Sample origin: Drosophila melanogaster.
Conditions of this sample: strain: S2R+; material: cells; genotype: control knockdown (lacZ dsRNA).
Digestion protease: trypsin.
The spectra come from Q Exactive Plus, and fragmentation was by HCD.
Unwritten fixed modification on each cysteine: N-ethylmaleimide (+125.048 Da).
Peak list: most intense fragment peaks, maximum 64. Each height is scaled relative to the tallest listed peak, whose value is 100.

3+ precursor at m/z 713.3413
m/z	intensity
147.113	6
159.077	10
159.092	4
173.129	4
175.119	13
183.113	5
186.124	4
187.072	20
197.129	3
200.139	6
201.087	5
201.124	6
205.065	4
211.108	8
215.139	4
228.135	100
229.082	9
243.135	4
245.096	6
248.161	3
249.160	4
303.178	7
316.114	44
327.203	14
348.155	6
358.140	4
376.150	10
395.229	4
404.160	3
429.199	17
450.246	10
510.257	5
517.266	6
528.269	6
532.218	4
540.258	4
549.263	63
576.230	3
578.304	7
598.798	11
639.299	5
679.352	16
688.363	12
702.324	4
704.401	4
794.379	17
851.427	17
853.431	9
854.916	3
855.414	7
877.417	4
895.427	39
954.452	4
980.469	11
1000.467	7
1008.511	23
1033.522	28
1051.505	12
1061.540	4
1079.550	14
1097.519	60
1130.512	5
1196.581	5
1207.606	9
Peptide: DAEIVGM[Oxidation]AQQALTDTQFGAR
Match confidence: very high
Elemental formula: C89H144N26O33S
Theoretical neutral mass: 2137.0110 Da
Error: -4.2 ppm
Explained intensity: 36%
Cleavages seen: 14 of 19
Fragment ions: 175.119 (y_1), 303.178 (y_3), 450.246 (y_4), 578.304 (y_5), 679.352 (y_6), 794.379 (y_7), 895.427 (y_8), 1008.511 (y_9), 1079.550 (y_10), 1207.606 (y_11), 855.414 (y_16²⁺), 187.072 (b_2), 316.114 (b_3), 429.199 (b_4), 528.269 (b_5), 1130.512 (b_11), 877.417 (y_8-H2O), 1061.540 (y_10-H2O), 510.257 (b_5-H2O), 159.077 (a_2), 404.160 (int. GM[Oxidation]AQ)
Likely interfering peptide: LNVPM[Oxidation]TLEDFTK, 2+, precursor 712.36. Ions: 147.113 (y_1), 228.135 (b_2), 248.161 (y_2), 327.203 (b_3), 395.229 (y_3), 639.299 (y_5), 853.431 (y_7), 1000.467 (y_8), 1097.519 (y_9), 1196.581 (y_10)